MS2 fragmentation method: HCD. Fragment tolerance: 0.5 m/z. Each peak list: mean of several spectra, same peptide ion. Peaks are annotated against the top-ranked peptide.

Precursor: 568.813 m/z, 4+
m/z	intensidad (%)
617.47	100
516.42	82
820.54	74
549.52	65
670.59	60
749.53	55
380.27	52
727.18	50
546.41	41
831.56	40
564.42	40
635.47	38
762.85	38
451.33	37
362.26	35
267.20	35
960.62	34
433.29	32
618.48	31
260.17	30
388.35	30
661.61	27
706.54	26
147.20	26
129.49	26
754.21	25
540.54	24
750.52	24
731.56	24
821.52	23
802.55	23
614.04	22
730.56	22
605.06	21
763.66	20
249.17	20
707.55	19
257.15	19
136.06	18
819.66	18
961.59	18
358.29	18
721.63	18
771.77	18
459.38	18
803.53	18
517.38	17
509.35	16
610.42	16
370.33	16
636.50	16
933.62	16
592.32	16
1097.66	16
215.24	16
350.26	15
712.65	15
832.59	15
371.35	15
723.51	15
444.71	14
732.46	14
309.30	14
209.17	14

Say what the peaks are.
147.20 y1, 215.24 a2, 260.17 y2, 309.30 y6^2+ or b6-H2O^2+, 362.26 b3-H2O, 370.33 y3-H2O, 380.27 b3, 388.35 y3, 433.29 b4-H2O, 451.33 b4, 459.38 y4, 516.42 y5, 517.38 y5 isotope, 540.54 y10-H2O^2+, 546.41 b5-H2O, 549.52 y10^2+, 564.42 b5, 614.04 y11^2+, 617.47 y6, 618.48 y6 isotope, 635.47 b6, 636.50 b6 isotope, 661.61 y12-H2O^2+, 670.59 y12^2+, 721.63 b13^2+, 727.18 y13^2+, 730.56 y7, 731.56 b7-H2O, 749.53 b7, 750.52 b7 isotope, 762.85 y14^2+, 802.55 b8-H2O, 819.66 y15^2+ or b15-H2O^2+, 820.54 b8, 821.52 b8 isotope, 831.56 y8, 832.59 y8 isotope, 933.62 b9, 960.62 y9, 961.59 y9 isotope, 1097.66 y10

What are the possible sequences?
ELHALANALLEHETLTGAQIK (firm)

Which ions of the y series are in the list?
y1, y2, y3, y4, y5, y6, y7, y8, y9, y10, y11, y12, y13 and y14.

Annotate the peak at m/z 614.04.
m/z 614.04 is labelled y11^2+, which refers to the last 11 residues (EHETLTGAQIK), charge 2+.

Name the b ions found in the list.
b3, b4, b5, b6, b7, b8, b9 and b13.